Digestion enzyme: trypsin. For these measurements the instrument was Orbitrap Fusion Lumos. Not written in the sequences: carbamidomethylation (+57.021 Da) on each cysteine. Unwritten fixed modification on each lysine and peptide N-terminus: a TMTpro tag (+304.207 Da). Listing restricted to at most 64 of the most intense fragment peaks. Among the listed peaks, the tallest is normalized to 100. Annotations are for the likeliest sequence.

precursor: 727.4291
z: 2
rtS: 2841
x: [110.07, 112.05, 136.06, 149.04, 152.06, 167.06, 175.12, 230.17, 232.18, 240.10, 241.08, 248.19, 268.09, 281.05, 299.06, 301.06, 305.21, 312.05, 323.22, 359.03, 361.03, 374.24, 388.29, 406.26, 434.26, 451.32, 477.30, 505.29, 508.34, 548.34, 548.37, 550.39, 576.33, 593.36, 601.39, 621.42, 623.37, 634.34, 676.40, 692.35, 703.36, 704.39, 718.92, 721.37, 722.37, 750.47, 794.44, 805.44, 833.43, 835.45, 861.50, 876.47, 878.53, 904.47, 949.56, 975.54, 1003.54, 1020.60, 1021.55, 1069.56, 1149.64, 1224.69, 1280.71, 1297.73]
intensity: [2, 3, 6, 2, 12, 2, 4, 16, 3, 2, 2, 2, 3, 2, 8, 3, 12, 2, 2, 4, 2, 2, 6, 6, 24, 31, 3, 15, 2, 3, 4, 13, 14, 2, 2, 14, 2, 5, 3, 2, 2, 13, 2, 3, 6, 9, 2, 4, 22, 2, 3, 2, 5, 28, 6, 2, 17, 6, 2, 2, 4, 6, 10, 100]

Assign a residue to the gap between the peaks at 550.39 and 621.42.
The residue mass of alanine (A) is 71.04, which matches the gap of 71.03.

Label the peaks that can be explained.
y1 +K (451.32); y2 +V (550.39); y3 +A (621.42); y4 +E (750.47); y5 +Q (878.53); y6 +A (949.56); y7 +A (1020.60); b1 +E (434.26); b2 +A (505.29); b3 +A (576.33); b4 +Q (704.39); b5 +E (833.43); b6 +A (904.47); b7 +V (1003.54); y5-NH3 (861.50); a1 (406.26); a2 (477.30); a3 (548.34); a4 (676.40); a5 (805.44); a6 (876.47); a7 (975.54); prec-NH3++ (718.92); cleaved tag (305.21)

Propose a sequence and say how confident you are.
EAAQEAVK
Posterior probability: 0.99
Lower-ranked matches: none found